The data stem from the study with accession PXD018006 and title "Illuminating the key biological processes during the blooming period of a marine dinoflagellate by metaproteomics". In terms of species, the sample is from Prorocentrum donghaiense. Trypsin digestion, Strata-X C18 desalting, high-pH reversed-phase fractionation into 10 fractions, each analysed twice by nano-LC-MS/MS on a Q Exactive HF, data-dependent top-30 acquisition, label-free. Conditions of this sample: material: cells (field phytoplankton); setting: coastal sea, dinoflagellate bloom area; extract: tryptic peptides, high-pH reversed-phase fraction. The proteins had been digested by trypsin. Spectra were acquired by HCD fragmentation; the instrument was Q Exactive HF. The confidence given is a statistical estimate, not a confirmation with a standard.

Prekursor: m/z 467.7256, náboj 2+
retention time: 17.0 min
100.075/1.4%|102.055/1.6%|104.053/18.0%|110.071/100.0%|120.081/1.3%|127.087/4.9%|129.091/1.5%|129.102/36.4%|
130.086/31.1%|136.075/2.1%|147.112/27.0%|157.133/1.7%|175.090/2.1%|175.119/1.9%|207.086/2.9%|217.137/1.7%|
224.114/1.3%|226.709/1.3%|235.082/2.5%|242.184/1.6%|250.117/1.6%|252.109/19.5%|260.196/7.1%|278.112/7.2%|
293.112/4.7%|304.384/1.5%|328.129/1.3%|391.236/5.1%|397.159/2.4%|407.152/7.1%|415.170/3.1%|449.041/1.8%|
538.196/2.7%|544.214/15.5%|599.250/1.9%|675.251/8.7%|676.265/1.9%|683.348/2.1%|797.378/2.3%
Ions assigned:
147.112: y1
260.196: y2
391.236: y3
683.348: y5
797.378: y6
252.109: b2
415.170: b3
544.214: b4
675.251: b5
129.102: y1-H2O
130.086: y1-NH3
242.184: y2-H2O
235.082: b2-NH3
397.159: b3-H2O
224.114: a2
250.117: int. NY-CO
278.112: int. NY
293.112: int. YE
407.152: int. NYE
538.196: int. NYEM
102.055: imm E
104.053: imm M
110.071: imm H
136.075: imm Y
Best match: HNYEMLK
Estimated confidence: firm, 99%
Close rivals: -
Molecular formula: C41H63N11O12S
Calculated monoisotopic mass: 933.4378 Da
Explained intensity: 91%
Bonds covered: 6 of 6
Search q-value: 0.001